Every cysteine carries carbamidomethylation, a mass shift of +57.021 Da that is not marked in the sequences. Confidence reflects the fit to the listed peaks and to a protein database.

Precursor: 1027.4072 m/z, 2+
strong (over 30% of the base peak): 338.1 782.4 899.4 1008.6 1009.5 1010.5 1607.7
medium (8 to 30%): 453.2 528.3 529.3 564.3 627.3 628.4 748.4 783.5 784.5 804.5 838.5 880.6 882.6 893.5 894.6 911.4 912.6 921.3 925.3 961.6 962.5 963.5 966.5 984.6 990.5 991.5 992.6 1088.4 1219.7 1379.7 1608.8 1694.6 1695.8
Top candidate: IVM[Oxidation]SPMCMYSCETEDGK
Certainty: high
Alternative assignments: none found
Calculated mass: 2052.7971 Da
Precursor mass error: +1.3 ppm
Backbone bonds with an ion: 7 of 16
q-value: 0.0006
Source protein: NADPH dehydrogenase (namA, A0A7V9Z3K7)
Observed mass: 2052.800 Da
Order taken from the database: I1-V2, P5-M6, C7-M8, C11-K17
Peak assignments: 838.5 -> y7 | 925.3 -> y8 | 1088.4 -> y9 | 1379.7 -> y11 | 1607.7 -> y13 | 804.5 -> y13++ | 1694.6 -> y14 | 921.3 -> y15++ | 966.5 -> b8 | 912.6 -> y15-H2O++ | 1608.8 -> y13 isotope

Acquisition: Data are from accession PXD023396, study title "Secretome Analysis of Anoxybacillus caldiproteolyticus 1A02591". This one is from Thermaerobacillus caldiproteolyticus. The sample: strain: 1A02591; material: culture supernatant (secretome); medium: casein medium (0.3% casein, 0.2% yeast extract, artificial seawater, pH 7.5); time: 12 h growth at 55°C; extract: TCA/acetone precipitated proteins, trypsin digest; genome: JAEILW000000000. Protease used: trypsin. Fragmentation: CID; instrument: LTQ Orbitrap Elite. The fragment scans are low resolution (about ±0.5 m/z).